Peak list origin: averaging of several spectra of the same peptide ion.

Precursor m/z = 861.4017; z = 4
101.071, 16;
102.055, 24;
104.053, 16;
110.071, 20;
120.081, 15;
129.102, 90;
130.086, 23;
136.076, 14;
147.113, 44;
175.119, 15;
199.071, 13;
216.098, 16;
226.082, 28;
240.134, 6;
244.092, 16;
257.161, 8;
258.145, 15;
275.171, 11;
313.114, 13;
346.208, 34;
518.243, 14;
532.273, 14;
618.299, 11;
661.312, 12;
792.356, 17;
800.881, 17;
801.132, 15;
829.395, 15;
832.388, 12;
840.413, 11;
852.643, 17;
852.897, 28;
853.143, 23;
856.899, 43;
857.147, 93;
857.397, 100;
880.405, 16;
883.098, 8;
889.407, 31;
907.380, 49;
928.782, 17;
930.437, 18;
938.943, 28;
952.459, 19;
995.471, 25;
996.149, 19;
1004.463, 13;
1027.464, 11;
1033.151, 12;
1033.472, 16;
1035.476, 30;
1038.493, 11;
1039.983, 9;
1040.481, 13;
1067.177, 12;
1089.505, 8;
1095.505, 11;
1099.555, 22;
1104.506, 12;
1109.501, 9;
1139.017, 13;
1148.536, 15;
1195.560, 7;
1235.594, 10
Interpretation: ENSQEAHEAIRPSDVNVMAESLKDMEADAQK
Estimated probability: 99%
Calculated mass: 3441.5777 Da; Share of listed intensity explained: 77%; Bonds covered: 20 of 30; Protein match: DNA topoisomerase 1 (topA, P06612); Location: 359-389; Species: Escherichia coli
Annotation: 101.071 -> immonium Q; 102.055 -> a1; 104.053 -> immonium M; 110.071 -> immonium H; 129.102 -> y1-H2O; 130.086 -> y1-NH3; 147.113 -> y1; 216.098 -> a2; 226.082 -> b2-H2O; 244.092 -> b2; 257.161 -> y2-H2O; 258.145 -> y2-NH3; 275.171 -> y2; 313.114 -> b3-H2O; 346.208 -> y3; 518.243 -> y9++; 532.273 -> y5; 618.299 -> y11++; 661.312 -> y6; 792.356 -> y7; 832.388 -> b15++; 856.899 -> parent-H2O++++; 857.147 -> parent-NH3++++; 857.397 -> parent-NH3++++ 13C; 880.405 -> b16-H2O++; 883.098 -> y24+++; 889.407 -> b16++; 907.380 -> y8; 928.782 -> y25+++; 930.437 -> b17-NH3++; 938.943 -> b17++; 952.459 -> y26+++; 995.471 -> y27+++; 1004.463 -> b18++; 1035.476 -> y9; 1039.983 -> b19++; 1040.481 -> b19++ 13C; 1067.177 -> y29+++; 1089.505 -> y20++; 1095.505 -> b20-H2O++; 1104.506 -> b20++; 1139.017 -> b21-H2O++; 1195.560 -> b22-H2O++; 1235.594 -> y11

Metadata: This sample is of Escherichia coli origin. For these spectra the fragmentation method was HCD.